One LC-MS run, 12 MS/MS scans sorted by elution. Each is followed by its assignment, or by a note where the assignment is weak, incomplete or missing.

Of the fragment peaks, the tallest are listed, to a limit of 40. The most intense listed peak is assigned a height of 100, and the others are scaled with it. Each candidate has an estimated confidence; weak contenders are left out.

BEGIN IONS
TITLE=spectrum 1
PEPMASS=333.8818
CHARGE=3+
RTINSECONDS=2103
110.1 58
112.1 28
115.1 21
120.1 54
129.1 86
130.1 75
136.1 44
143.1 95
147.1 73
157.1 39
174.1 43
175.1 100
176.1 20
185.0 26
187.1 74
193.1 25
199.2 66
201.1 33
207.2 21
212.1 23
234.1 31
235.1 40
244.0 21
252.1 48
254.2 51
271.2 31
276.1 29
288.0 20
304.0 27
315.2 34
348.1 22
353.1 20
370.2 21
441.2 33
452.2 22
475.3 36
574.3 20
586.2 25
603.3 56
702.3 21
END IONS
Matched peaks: y1-H2O+ (129.1) | y1+ (147.1) | a2+ or b4++ (199.2) | y2+ (234.1) | y6+++ (235.1) | y5+ (603.3) | y6+ (702.3)
Candidate peptides:
#1 LIAVNRVSK	good
PTMs: none
Formula: C44H82N14O12
Theoretical neutral mass: 998.6237 Da
Error: -0.1 ppm
Explained intensity: 23%
Protein match: Small ribosomal subunit protein uS5 (rpsE, P0A7W3)

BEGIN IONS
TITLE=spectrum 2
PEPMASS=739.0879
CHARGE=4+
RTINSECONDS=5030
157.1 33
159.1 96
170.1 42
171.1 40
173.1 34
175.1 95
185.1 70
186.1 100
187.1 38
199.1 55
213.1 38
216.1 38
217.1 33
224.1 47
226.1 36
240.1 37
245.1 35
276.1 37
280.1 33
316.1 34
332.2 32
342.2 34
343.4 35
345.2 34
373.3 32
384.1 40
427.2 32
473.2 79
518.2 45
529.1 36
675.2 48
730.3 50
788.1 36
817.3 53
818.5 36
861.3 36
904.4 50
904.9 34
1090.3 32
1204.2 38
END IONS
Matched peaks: y1-H2O+ (157.1) | y1+ (175.1) | a2+ (216.1) | a3+ (345.2) | b3+ (373.3) | y3-H2O+ (384.1) | y4+ (473.2) | y7+ (730.3) | b13++ (788.1) | y8+ (817.3) | y24+++ (861.3) | y9+ (904.4)
Candidate peptides:
#1 KDESTEKFYNGDC[+57.0215]AMTTASSGSLANIR	good
PTMs: carbamidomethylation on C13
Formula: C121H193N35O47S2
Theoretical neutral mass: 2952.3230 Da
Error: -0.2 ppm
Explained intensity: 32%
Protein match: sn-glycerol-3-phosphate-binding periplasmic protein UgpB (ugpB, P0AG81)

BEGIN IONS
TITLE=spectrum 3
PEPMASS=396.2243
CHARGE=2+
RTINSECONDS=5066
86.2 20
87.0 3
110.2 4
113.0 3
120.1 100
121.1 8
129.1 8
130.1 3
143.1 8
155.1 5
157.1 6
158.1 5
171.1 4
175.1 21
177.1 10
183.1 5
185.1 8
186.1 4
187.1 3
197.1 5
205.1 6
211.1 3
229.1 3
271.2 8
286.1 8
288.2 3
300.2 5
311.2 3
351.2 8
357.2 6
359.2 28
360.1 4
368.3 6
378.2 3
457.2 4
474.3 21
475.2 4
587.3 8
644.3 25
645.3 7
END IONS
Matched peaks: immonium L/I (86.2) | y1-H2O+ (157.1) | y1+ (175.1) | a2+ (177.1) | b2+ (205.1) | y2-NH3+ (271.2) | y2+ (288.2) | b3-H2O+ (300.2) | y3+ (359.2) | y3+ isotope (360.1) | y4-NH3+ (457.2) | y4+ (474.3) | y4+ isotope (475.2) | y5+ (587.3) | y6+ (644.3) | y6+ isotope (645.3)
Candidate peptides:
#1 FGIDALR	firm
PTMs: none
Formula: C36H58N10O10
Theoretical neutral mass: 790.4337 Da
Error: +0.4 ppm
Explained intensity: 45%
Protein match: 1,4-alpha-glucan branching enzyme GlgB (glgB, Q8X6X6)

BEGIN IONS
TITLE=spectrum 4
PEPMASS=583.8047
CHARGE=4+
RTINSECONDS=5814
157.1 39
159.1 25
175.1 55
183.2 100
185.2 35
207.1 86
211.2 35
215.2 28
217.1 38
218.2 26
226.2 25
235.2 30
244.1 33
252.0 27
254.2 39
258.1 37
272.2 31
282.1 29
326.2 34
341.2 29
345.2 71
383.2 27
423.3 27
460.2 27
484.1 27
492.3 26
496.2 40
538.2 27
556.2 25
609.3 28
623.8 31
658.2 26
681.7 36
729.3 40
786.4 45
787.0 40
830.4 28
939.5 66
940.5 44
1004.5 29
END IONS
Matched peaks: b2+ (157.1) | b3-H2O+ (226.2) | b3+ (244.1) | y13+++ (492.3) | y9++ (538.2) | y11++ (623.8) | y12++ (681.7) | y14++ (786.4) | a8+ (830.4) | y8+ (1004.5)
Candidate peptides:
#1 GVSFQELPIDGNAAKREEMIK	good
PTMs: none
Formula: C101H166N28O33S
Theoretical neutral mass: 2331.1893 Da
Error: +0.2 ppm
Explained intensity: 21%
Protein match: Glutaredoxin 3 (grxC, P0AC64)

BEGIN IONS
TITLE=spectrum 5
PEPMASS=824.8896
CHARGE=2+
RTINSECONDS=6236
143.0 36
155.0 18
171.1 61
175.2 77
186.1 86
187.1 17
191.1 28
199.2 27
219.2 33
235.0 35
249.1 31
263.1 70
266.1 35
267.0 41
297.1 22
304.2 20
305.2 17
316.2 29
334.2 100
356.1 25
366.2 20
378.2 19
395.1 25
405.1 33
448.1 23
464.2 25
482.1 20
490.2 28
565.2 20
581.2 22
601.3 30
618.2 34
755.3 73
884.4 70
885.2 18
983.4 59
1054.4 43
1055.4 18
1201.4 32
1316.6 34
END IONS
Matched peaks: none
Candidate peptides: no peptide assigned

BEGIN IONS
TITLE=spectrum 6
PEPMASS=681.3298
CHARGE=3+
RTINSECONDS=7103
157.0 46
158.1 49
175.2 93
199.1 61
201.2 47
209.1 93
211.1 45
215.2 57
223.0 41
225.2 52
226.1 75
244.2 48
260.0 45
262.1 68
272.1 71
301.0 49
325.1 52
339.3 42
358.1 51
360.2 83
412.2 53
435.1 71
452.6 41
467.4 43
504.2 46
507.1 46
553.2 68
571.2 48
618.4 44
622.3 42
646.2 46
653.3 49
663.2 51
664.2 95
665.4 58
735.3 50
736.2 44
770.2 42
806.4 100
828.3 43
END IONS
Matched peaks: y1+ (175.2) | b2+ (260.0) | y3+ (360.2) | y10++ (553.2) | y5+ (622.3) | y6+ (735.3) | y7+ (806.4) | y14++ (828.3)
Candidate peptides:
#1 MQKDYRDAIDALFDANR	firm
PTMs: none
Formula: C87H136N26O29S
Theoretical neutral mass: 2040.9687 Da
Error: -0.6 ppm
Explained intensity: 23%
Protein match: Fatty acid oxidation complex subunit alpha (fadB, Q8X8I2)

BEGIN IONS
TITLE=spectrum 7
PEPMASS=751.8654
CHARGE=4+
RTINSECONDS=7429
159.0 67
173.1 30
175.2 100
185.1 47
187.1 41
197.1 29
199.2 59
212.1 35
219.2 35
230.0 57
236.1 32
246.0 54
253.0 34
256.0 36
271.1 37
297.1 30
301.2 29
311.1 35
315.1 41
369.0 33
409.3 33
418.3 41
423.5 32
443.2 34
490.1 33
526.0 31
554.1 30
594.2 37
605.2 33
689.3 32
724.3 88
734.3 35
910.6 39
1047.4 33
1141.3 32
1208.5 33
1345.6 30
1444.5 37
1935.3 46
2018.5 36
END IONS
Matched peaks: immonium W (159.0) | y1+ (175.2) | b2-H2O+ (212.1) | b2+ (230.0) | y7++ (409.3) | b6-H2O+ (554.1) | y6+ (689.3) | b13++ (724.3) | b24+++ (910.6) | y10+ (1208.5) | y11+ (1345.6) | y12+ (1444.5)
Candidate peptides:
#1 QTGGDILC[+57.0215]WQGAC[+57.0215]IVHDEFKTQALTR	good
PTMs: carbamidomethylation on C8 and carbamidomethylation on C13
Formula: C129H202N38O41S2
Theoretical neutral mass: 3003.4331 Da
Error: -0.2 ppm
Explained intensity: 36%
Protein match: Quinolinate synthase (nadA, P11458)

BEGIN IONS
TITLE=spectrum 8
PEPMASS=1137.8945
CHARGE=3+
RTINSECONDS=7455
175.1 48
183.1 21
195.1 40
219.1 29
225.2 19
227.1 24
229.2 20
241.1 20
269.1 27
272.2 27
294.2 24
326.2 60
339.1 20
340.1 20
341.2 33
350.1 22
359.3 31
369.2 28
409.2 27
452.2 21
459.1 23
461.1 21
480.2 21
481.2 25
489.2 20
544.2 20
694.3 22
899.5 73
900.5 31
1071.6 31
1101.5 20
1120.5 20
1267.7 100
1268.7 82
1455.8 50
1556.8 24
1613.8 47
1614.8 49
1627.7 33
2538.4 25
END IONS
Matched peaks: y1+ (175.1) | b2+ (219.1) | y5++ (272.2) | y3-H2O+ (341.2) | b3+ (350.1) | y3+ (359.3) | a4+ (459.1) | b5+ (544.2) | y8+ (899.5) | y8+ isotope (900.5) | y10+ (1071.6) | y12+ (1267.7) | y12+ isotope (1268.7) | y14+ (1455.8) | y15+ (1556.8) | y16+ (1613.8) | y16+ isotope (1614.8)
Candidate peptides:
#1 M[+15.9949]AMHGVDTPIDYLNSHGTSTPVGDVKELAAIR	fair
#2 MAM[+15.9949]HGVDTPIDYLNSHGTSTPVGDVKELAAIR	speculative
The peaks do not settle the modification site.
Protein match: 3-oxoacyl-[acyl-carrier-protein] synthase 1 (fabB, P0A953)

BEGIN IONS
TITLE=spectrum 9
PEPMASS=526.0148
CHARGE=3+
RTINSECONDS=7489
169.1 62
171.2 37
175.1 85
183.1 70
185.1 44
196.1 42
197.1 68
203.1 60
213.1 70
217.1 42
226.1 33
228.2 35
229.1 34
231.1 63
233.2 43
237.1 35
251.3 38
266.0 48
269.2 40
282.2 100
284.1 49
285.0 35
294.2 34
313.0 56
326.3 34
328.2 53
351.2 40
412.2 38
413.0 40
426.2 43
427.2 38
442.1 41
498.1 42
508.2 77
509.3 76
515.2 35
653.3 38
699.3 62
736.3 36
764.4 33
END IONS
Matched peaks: y1+ (175.1) | a2+ (185.1) | b2+ (213.1) | b3+ (284.1) | b7++ (326.3) | y4+ (515.2) | y6+ (699.3) | b8+ (764.4)
Candidate peptides:
#1 VLAAKPAIIALQIVR	speculative

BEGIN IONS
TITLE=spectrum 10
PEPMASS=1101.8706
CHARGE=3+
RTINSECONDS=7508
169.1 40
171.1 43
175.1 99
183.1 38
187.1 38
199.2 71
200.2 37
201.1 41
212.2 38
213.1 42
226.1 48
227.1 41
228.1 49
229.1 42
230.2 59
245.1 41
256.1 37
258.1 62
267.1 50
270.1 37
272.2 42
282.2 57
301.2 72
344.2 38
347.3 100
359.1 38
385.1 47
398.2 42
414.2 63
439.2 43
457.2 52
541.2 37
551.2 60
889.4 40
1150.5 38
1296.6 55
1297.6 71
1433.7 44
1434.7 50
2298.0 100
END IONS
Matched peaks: none
Candidate peptides: none found

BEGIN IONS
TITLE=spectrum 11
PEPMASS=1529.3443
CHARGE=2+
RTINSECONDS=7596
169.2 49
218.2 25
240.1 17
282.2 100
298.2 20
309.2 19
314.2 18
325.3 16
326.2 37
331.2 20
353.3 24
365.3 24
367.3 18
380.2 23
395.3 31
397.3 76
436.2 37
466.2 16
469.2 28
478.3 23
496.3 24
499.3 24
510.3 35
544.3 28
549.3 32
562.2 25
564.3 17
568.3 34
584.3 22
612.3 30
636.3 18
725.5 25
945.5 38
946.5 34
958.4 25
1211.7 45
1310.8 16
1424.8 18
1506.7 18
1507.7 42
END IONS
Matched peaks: y2+ (218.2) | b3-NH3+ (314.2) | b3+ (331.2) | y3+ (365.3) | y4+ (436.2) | b5+ (499.3) | y5+ (549.3) | a6+ (584.3) | b6+ (612.3) | b7+ (725.5) | y9+ (945.5) | b12+ (1211.7) | b13+ (1310.8) | y14+ (1506.7)
Candidate peptides:
#1 KMAPALLTGNTIVIKPSEFTPNNAIAFAK	good
PTMs: none
Formula: C140H229N35O39S
Theoretical neutral mass: 3056.6733 Da
Error: +0.3 ppm
Explained intensity: 32%
Protein match: Lactaldehyde dehydrogenase (aldA, P25553)

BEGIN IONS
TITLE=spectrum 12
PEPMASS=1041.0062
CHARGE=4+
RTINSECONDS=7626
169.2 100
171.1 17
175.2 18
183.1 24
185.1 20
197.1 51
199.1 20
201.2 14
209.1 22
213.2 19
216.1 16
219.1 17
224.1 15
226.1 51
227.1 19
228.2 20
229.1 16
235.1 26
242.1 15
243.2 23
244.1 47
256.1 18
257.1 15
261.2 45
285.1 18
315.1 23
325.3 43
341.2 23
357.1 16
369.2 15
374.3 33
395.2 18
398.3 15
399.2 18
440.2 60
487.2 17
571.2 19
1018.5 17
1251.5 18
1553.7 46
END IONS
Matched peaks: b3+ (228.2) | y2-H2O+ (243.2) | y4++ or y2-NH3+ (244.1) | y2+ (261.2) | b4+ (325.3) | y3+ (374.3) | y14+ (1553.7)
Candidate peptides:
#1 AGVPVQDM[+15.9949]EMWQFHPTGIAGAGVLVTEGC[+57.0215]RGEGGYLLNK	speculative
#2 AGVPVQDMEM[+15.9949]WQFHPTGIAGAGVLVTEGC[+57.0215]RGEGGYLLNK	speculative
The peaks do not settle the modification site.

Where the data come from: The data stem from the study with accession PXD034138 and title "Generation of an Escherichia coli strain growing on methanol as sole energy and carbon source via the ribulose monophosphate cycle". The sample was taken from Escherichia coli. The study compares the proteome of an ancestral methanol-dependent Escherichia coli strain (BW25113 ΔfrmA ΔtpiA expressing mdh, hps and phi) grown on methanol plus pyruvate with that of an evolved synthetic methylotroph grown on methanol alone. Five biological replicate cultures per strain were harvested at mid-exponential phase and analysed by label-free proteomics. Recorded for this sample: material: cells. The proteins were cleaved with trypsin. Run on Orbitrap Fusion Lumos. Low-resolution MS/MS; allow 0.5 m/z on fragment masses.